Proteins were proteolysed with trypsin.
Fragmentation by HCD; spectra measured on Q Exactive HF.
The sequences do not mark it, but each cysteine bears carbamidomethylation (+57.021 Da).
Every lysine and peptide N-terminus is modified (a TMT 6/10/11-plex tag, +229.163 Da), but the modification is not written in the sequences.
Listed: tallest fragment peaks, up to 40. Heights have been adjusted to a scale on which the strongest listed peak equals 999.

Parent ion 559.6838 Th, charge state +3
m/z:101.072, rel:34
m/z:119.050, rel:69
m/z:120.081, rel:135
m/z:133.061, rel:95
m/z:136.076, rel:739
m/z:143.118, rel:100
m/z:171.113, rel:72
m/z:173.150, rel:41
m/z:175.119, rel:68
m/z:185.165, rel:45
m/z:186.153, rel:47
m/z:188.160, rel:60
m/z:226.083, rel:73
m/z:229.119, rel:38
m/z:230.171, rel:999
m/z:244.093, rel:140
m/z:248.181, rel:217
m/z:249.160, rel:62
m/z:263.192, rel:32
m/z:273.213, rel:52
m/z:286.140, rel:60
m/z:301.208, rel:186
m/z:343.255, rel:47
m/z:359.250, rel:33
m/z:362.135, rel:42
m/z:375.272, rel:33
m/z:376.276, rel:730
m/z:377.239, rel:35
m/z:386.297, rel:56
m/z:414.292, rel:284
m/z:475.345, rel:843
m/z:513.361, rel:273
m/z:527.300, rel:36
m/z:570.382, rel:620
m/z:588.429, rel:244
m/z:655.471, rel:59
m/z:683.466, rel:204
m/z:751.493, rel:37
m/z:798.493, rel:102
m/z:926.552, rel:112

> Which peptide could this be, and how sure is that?
ALVGIDQYIVK (99%)

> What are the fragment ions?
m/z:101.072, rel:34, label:immonium Q
m/z:119.050, rel:69, label:?
m/z:120.081, rel:135, label:?
m/z:133.061, rel:95, label:?
m/z:136.076, rel:739, label:immonium Y
m/z:143.118, rel:100, label:internal-GI-CO
m/z:171.113, rel:72, label:internal-GI
m/z:173.150, rel:41, label:?
m/z:175.119, rel:68, label:?
m/z:185.165, rel:45, label:?
m/z:186.153, rel:47, label:?
m/z:188.160, rel:60, label:?
m/z:226.083, rel:73, label:?
m/z:229.119, rel:38, label:internal-ID
m/z:230.171, rel:999, label:cleaved tag
m/z:244.093, rel:140, label:internal-DQ
m/z:248.181, rel:217, label:?
m/z:249.160, rel:62, label:?
m/z:263.192, rel:32, label:?
m/z:273.213, rel:52, label:a1+
m/z:286.140, rel:60, label:internal-GID
m/z:301.208, rel:186, label:b1+
m/z:343.255, rel:47, label:?
m/z:359.250, rel:33, label:y1-NH3+
m/z:362.135, rel:42, label:?
m/z:375.272, rel:33, label:?
m/z:376.276, rel:730, label:y1+
m/z:377.239, rel:35, label:?
m/z:386.297, rel:56, label:a2+
m/z:414.292, rel:284, label:b2+
m/z:475.345, rel:843, label:y2+
m/z:513.361, rel:273, label:b3+
m/z:527.300, rel:36, label:?
m/z:570.382, rel:620, label:b4+
m/z:588.429, rel:244, label:y3+
m/z:655.471, rel:59, label:a5+
m/z:683.466, rel:204, label:b5+
m/z:751.493, rel:37, label:y4+
m/z:798.493, rel:102, label:b6+
m/z:926.552, rel:112, label:b7+

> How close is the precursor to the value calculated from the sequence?
m/z (calc) = 559.6832; error = +1.0 ppm.

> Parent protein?
Tr-type G domain-containing protein (EHUX00137_LOCUS26788, A0A6U8P4X7), residues 453 to 463; it is shared, with other genes numbering 2.

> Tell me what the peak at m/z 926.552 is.
At m/z 926.552: b7+, corresponding to the first 7 residues (ALVGIDQ), charge 1+.

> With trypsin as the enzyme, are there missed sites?
No, none.